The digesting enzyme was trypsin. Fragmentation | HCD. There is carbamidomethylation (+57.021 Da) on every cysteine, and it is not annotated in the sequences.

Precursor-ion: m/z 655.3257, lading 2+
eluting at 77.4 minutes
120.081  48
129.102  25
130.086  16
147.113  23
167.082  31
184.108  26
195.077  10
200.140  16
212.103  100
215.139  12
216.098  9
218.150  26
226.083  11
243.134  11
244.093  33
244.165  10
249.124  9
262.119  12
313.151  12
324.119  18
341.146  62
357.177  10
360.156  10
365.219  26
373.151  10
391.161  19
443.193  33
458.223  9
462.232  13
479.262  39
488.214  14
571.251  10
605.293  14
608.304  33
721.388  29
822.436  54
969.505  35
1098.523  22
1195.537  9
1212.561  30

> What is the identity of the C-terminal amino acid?
K (lysine).

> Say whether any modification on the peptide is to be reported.
None.

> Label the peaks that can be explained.
y1 +K at 147.11; y2 +A at 218.15; y3 +F at 365.22; y4 +N at 479.26; y5 +E at 608.30; y6 +L at 721.39; y7 +T at 822.44; y8 +F at 969.51; b2 +PN at 212.10; b3 +E at 341.15; b4 +F at 488.21; y1-18 at 129.10; y1-17 at 130.09; y2-18 at 200.14; y4-17 at 462.23; b2-17 at 195.08; b3-17 at 324.12; b5-18 at 571.25; a2 at 184.11; a3 at 313.15; int. TL at 215.14; int. NE-28 at 216.10; int. NE-18 at 226.08; int. LE at 243.13; int. NE at 244.09; int. FT at 249.12; int. NF at 262.12; int. LEN at 357.18; int. NEF-18 at 373.15; int. NEF at 391.16; int. TLEN at 458.22; Imm-F at 120.08

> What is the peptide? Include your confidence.
PNEFTLENFAK (prob. 0.99)

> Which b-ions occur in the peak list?
b2, b3 and b4.

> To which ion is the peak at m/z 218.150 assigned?
Identity of m/z 218.150: y2 - the last 2 residues (AK), charge 1+.

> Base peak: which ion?
m/z: 212.103 | Ion: b2 | Description: the first 2 residues (PN), charge 1+

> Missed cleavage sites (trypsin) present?
No site was missed.